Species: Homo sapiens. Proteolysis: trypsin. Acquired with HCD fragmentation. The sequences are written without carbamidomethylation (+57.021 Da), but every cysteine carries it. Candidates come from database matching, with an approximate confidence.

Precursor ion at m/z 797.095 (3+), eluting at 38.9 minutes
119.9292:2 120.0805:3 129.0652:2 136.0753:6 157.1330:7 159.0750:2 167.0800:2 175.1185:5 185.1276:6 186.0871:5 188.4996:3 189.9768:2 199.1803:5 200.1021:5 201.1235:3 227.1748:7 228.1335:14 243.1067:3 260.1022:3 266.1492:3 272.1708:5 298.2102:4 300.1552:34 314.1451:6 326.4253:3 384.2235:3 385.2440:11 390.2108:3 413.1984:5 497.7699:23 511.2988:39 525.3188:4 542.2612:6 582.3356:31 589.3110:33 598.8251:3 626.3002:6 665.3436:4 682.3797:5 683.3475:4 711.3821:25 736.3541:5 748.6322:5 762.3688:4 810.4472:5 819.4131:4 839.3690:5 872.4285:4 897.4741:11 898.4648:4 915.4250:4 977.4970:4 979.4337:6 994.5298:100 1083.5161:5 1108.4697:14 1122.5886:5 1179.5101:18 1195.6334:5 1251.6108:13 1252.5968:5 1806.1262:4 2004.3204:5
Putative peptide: ILAAQGQLSAQGGAQPSVEAPAAPR via the M+1 peak - probable
PTMs: none
Backbone bonds with an ion: 13 of 24
Species: Homo sapiens
Measured neutral mass: 2388.263 Da (M+1 peak)
What each peak is: 175.12: y1; 272.17: y2; 511.30: y5; 582.34: y6; 711.38: y7; 810.45: y8; 897.47: y9; 994.53: y10; 497.77: y10^2; 1122.59: y11; 227.17: b2; 298.21: b3; 682.38: b7; 1195.63: b13; 977.50: y10-17; 199.18: a2; 129.07: int GA; 157.13: int LA-28; 159.08: int SA; 185.13: int LA; 186.09: int QG; 200.10: int AQ; 201.12: int LS; 243.11: int QGG; 300.16: int VEA; 314.15: int QGQ; 384.22: int LAAQ